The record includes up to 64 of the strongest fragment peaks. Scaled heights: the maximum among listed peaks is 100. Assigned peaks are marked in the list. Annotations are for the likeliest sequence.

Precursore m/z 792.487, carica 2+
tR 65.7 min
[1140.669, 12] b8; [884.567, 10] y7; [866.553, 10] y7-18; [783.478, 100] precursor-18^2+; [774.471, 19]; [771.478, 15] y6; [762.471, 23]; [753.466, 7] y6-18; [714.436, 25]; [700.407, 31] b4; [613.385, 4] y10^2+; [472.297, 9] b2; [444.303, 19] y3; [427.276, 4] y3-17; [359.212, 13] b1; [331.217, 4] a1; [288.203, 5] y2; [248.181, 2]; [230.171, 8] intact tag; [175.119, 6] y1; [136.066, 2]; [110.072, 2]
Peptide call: [+229.1629]-EIIDLVLDRIR, very high
Modifications: a TMT 6/10/11-plex tag on the N-terminus; Calculated monoisotopic mass: 1582.9609 Da; Explained intensity: 78%; Backbone bonds with an ion: 7 of 10; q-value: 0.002; Measured neutral mass: 1582.959 Da; Residues the ladder does not order: I3-D4, V6-D8

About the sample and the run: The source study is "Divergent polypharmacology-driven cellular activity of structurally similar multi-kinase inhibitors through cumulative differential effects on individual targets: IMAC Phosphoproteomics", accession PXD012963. Sample source (organism): Homo sapiens. H1155 cells treated 3 h with 1 µM drug or DMSO; TMT 6-plex labelling, basic pH reversed-phase fractionation into 12 fractions, IMAC phosphopeptide enrichment; nano C18 LC, 120 min gradient, Q Exactive Plus data-dependent MS/MS. Protein digestion was performed with trypsin.